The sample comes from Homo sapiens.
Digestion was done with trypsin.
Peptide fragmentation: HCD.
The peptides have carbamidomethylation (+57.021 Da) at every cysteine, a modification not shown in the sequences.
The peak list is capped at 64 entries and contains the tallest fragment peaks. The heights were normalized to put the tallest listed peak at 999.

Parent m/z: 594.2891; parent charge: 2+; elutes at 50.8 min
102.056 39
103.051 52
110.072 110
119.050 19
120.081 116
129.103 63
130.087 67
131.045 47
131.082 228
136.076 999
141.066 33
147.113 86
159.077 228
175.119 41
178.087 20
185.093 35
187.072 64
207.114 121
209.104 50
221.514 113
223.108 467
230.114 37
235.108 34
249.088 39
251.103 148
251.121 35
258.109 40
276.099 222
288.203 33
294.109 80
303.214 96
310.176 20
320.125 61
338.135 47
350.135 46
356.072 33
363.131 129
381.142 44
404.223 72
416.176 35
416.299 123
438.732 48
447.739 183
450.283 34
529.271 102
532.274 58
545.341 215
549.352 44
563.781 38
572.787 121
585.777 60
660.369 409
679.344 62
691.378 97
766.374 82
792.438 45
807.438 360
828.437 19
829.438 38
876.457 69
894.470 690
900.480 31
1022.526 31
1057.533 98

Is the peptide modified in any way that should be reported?
Yes, the peptide has carbamylation on the N-terminus.

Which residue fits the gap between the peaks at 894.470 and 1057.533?
The residue mass of tyrosine (Y) is 163.063, which matches the gap of 163.063.

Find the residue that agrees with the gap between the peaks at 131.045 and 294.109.
Between the peaks lies a gap of 163.064, matching tyrosine (Y), for which the residue mass is 163.063.

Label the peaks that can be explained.
y1 (147.113); y2 (303.214); y3 (416.299); y4 (545.341); y5 (660.369); y6 (807.438); y6^2+ (404.223); y7 (894.470); y7^2+ (447.739); y8 (1057.533); y8^2+ (529.271); b1 (131.045); b2 (294.109); b3 (381.142); y1-H2O (129.103); y1-NH3 (130.087); y7-H2O (876.457); y7-H2O^2+ (438.732); b2-H2O (276.099); b3-H2O (363.131); a1 (103.051); p-NH3^2+ (585.777); int SF-CO (207.114); int YS-CO (223.108); int SF (235.108); int YS (251.103); int SFD (350.135); immonium E (102.056); immonium F (120.081); immonium Y (136.076)

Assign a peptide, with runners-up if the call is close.
(carb)-SYSFDEIRK - 99%
Likely also present: SAADAEGYLAHPVNAYK/3 at m/z 592.96, with b2 (159.077); b3 (230.114); y2 (310.176); b5 (416.176); y6 (691.378); y7 (828.437)